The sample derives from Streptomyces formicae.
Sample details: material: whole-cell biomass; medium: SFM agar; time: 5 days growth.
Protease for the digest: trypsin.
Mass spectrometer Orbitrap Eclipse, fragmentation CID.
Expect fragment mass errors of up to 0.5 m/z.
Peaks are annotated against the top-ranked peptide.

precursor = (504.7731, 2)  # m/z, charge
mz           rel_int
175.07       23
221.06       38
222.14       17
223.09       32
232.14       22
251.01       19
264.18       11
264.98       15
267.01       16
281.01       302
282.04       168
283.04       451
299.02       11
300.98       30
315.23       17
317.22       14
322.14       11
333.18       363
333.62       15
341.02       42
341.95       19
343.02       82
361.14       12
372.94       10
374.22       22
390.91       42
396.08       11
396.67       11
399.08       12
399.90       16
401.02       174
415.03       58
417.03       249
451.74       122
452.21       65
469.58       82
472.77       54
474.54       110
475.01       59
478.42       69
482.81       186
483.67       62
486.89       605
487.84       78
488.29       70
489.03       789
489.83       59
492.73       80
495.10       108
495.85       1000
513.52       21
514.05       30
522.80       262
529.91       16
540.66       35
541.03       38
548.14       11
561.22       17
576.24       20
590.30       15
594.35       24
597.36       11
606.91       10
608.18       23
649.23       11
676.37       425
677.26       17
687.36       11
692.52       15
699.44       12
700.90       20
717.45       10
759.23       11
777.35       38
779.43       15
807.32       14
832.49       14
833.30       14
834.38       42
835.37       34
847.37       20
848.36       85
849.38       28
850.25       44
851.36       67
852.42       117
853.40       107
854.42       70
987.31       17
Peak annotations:
175.07: y1 +R
232.14: y2 +G
333.18: y3 +T
676.37: b4
777.35: b5 +T
834.38: b6 +G
495.85: p-H2O(2+)
677.26: b4 isotope
Best hit: [TMTpro]-QGADTGR
Confidence: fairly high, 95%
Mods: a TMTpro tag on the N-terminus
Mass error: -0.4 ppm
Matched intensity: 25%
Bonds covered: 3 of 6
Source protein: AAA ATPase forming ring-shaped complexes (arc, A0A291Q4L0)
Measured neutral mass: 1007.532 Da